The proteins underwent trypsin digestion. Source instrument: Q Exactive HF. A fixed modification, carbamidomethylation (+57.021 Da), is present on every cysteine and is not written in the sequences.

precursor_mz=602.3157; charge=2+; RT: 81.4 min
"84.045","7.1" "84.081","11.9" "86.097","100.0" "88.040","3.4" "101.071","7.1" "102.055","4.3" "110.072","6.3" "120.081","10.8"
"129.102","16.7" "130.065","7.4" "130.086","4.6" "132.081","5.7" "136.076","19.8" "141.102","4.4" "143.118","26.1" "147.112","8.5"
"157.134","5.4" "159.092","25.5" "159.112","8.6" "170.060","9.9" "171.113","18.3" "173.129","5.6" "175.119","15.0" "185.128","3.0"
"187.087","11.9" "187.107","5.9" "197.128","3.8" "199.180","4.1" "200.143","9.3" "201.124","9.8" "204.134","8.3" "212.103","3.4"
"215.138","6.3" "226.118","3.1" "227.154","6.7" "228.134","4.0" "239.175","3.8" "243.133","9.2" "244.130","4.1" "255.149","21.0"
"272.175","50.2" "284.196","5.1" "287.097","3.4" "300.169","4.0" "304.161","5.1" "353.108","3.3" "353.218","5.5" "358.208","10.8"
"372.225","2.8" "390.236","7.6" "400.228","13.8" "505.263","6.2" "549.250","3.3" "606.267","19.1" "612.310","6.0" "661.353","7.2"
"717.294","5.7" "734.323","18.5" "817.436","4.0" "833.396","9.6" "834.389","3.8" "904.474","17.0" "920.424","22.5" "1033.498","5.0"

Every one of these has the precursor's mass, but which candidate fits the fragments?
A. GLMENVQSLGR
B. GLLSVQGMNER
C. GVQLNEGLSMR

Answer: B

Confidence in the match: strong, 90%
Labelled peaks: imm L/I at 86.097; a2 at 143.118; y8 at 920.424; y5 at 606.267; y6 at 734.323; b2 at 171.113; y1 at 175.119; y7 at 833.396; imm Q at 101.071; imm E-H2O at 84.045; y6-NH3 at 717.294; b4-H2O at 353.218; y2 at 304.161; b3 at 284.196; y9 at 1033.498; imm E at 102.055; y4 at 549.250
Probable co-eluting peptide: WISGVGVDSVGK (2+), giving y1 at 147.112; y2 at 204.134; b2 at 300.169; y4 at 390.236; y5 at 505.263; y7 at 661.353; y9 at 817.436; y10 at 904.474